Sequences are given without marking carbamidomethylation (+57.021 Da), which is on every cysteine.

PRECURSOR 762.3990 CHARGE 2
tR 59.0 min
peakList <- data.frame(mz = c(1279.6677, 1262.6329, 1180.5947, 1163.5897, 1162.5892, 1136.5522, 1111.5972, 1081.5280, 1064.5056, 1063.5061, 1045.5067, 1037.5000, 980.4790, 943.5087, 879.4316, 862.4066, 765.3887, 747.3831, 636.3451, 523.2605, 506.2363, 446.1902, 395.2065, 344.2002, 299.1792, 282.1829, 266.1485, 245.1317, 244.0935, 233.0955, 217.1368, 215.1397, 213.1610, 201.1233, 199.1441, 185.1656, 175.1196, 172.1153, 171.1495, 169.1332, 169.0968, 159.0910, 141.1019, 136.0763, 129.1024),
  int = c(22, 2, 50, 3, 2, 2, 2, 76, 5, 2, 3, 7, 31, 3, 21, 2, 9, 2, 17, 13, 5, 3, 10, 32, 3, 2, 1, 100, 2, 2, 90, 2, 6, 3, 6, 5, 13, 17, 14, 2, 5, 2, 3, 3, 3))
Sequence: MLVVTTNEIQGYR
How sure: secure
Chemical formula: C66H110N18O21S | Monoisotopic mass: 1522.7814 Da | Explained intensity: 90% | Backbone bonds with an ion: 10 of 12 | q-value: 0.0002 | Protein match: UPF0145 protein HYPDE_32738 (HYPDE_32738, N0BDK8) | Location: 1-13 | Residues the ladder does not order: M1-L2, G11-Y12
Fragment matches: 175.1196 (y1+), 395.2065 (y3+), 523.2605 (y4+), 636.3451 (y5+), 765.3887 (y6+), 879.4316 (y7+), 980.4790 (y8+), 1081.5280 (y9+), 1180.5947 (y10+), 1279.6677 (y11+), 245.1317 (b2+), 344.2002 (b3+), 506.2363 (y4-NH3+), 747.3831 (y6-H2O+), 862.4066 (y7-NH3+), 1064.5056 (y9-NH3+), 1162.5892 (y10-H2O+), 1262.6329 (y11-NH3+), 217.1368 (a2+), 171.1495 (VV-CO internal), 185.1656 (LV-CO internal), 199.1441 (VV internal), 201.1233 (VT internal), 213.1610 (LV internal), 244.0935 (NE internal), 446.1902 (TTNE internal), 136.0763 (imm(Y))

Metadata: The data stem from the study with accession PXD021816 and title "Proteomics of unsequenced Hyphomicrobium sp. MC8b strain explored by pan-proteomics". The material is from Hyphomicrobium sp. MC8b. Sample conditions: strain: MC8b; material: cells; medium: mineral minimal medium; time: exponential phase; genome: PRJEB40967. Cleaved with trypsin. MS instrument: Q Exactive HF.